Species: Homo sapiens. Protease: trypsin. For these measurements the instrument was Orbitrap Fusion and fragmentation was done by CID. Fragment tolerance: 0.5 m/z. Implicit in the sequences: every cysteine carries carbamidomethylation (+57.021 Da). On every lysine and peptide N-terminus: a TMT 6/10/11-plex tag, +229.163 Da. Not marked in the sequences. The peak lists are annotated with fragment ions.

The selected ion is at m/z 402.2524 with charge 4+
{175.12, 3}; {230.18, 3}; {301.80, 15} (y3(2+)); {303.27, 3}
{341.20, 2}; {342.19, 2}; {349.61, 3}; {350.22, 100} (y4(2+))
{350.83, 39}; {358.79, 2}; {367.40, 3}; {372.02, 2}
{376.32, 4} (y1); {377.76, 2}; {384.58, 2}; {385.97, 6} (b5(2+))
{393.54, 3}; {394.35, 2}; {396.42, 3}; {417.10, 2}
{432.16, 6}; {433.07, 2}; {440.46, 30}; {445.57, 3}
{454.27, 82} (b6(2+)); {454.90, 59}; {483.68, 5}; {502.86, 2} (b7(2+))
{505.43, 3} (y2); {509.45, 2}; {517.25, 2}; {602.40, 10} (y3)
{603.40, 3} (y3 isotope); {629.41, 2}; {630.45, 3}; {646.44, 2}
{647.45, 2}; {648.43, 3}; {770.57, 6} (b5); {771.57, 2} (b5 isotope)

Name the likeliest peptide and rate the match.
RLSALHPPEK, probability 0.98

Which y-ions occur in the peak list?
y1, y2, y3 and y4.